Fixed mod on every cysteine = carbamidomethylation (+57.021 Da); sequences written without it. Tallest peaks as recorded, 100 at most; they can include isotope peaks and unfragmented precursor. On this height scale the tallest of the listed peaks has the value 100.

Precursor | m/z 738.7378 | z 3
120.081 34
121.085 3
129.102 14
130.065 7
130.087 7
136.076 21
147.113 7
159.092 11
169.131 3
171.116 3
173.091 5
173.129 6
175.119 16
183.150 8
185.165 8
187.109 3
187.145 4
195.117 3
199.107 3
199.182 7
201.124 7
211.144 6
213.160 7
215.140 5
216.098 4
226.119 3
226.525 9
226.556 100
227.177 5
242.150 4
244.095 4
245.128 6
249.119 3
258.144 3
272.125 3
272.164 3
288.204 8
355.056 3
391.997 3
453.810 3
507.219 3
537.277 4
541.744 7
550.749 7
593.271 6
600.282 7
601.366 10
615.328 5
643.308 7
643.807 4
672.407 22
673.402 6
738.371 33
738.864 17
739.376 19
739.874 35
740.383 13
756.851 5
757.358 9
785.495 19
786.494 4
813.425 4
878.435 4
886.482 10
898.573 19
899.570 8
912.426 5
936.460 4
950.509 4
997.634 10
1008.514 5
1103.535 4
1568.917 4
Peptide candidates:
1) QDKEVGDGTTSVVLIAAELLR (90%)
Mods: none | Chemical formula: C95H164N26O34 | Calculated monoisotopic mass: 2213.1903 Da | Precursor mass error: +0.6 ppm | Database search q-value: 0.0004 | Observed mass: 2213.192 Da | Order not shown by the fragments: Q1-D2, K3-V12, A17-L19
Peaks accounted for:
175.119,y1
216.098,a2
244.095,b2
272.125,int(VGD)
288.204,y2
550.749,b11-H2O^2+
600.282,b12-H2O^2+
601.366,y5
672.407,y6
785.495,y7
786.494,y7 iso1
898.573,y8
899.570,y8 iso1
912.426,b9-H2O
997.634,y9

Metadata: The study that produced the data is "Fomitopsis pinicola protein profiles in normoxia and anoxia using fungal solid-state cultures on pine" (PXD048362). Material from Fomitopsis pinicola was analysed. Digestion: trypsin. Instrument used: Orbitrap Exploris 480.